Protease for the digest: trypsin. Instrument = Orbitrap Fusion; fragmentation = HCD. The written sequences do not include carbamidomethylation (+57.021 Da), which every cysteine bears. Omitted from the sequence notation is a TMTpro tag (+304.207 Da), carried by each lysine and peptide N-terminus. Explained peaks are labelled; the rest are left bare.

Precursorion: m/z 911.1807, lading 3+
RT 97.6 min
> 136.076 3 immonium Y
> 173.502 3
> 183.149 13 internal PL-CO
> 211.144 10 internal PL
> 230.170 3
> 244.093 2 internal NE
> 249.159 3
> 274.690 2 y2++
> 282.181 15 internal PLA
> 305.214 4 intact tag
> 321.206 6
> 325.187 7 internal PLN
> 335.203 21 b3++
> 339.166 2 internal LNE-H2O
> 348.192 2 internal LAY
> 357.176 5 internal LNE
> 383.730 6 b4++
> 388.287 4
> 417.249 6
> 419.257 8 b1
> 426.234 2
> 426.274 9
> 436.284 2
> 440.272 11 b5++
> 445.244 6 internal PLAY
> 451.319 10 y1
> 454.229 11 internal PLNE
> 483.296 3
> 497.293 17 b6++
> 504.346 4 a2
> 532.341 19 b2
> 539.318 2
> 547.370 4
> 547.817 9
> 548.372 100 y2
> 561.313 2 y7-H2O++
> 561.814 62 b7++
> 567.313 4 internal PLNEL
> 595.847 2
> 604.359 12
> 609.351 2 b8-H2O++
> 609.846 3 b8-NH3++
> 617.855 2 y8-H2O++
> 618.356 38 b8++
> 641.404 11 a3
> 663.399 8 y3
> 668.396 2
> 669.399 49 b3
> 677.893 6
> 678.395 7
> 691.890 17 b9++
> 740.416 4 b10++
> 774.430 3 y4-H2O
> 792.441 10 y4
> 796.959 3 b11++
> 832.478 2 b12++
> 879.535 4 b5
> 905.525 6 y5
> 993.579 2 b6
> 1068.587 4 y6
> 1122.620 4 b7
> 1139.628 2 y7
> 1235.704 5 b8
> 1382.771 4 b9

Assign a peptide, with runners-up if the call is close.
NLHPLNELFPLAYIEDPK
Confidence: confident, 99%